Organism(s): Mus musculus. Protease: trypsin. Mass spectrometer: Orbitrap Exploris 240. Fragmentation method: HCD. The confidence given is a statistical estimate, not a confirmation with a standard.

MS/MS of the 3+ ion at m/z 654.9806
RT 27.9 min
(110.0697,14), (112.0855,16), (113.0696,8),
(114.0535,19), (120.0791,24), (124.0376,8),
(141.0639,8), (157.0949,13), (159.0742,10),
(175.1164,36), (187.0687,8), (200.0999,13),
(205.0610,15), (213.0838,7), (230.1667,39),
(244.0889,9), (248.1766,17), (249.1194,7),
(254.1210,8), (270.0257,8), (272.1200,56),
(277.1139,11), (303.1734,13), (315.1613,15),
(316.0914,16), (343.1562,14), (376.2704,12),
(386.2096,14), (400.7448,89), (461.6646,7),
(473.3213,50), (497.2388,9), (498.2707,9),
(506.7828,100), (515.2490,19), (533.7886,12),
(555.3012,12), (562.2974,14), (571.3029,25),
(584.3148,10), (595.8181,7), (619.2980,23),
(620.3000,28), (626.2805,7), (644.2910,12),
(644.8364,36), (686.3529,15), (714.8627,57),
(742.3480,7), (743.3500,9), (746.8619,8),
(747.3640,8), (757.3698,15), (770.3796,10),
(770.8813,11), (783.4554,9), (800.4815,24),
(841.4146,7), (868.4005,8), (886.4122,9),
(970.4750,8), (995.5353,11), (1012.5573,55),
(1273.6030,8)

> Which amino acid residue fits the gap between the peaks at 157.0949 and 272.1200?
The gap is 115.0251, which matches aspartate (D), residue mass 115.0269.

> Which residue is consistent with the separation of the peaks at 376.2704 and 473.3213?
The gap is 97.0509, which matches proline (P), residue mass 97.0528.

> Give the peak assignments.
112.0855,Imm-R-NH3
120.0791,Imm-F
157.0949,b2
159.0742,internal DA-CO
187.0687,internal DA
200.0999,internal AQ
205.0610,internal GM[Oxidation]
213.0838,internal PD
230.1667,whole tag
244.0889,internal GDA
249.1194,internal FE-CO
272.1200,b3
277.1139,internal FE
315.1613,a4
343.1562,b4
376.2704,y1
400.7448,y6 2+
473.3213,y2
498.2707,y8-NH3 2+
506.7828,y8 2+
562.2974,y9-H2O 2+
571.3029,y9 2+
644.8364,y10 2+
714.8627,y12-CH4SO 2+
746.8619,y12 2+
747.3640,y12 2+ isotope
783.4554,y6-NH3
800.4815,y6
995.5353,y8-NH3
1012.5573,y8

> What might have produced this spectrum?
* VGDAQGM[Oxidation]FEPDGGGRPK[TMT6plex], very strong, 99%

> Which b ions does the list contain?
b2, b3 and b4.

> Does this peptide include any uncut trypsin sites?
Count: 0.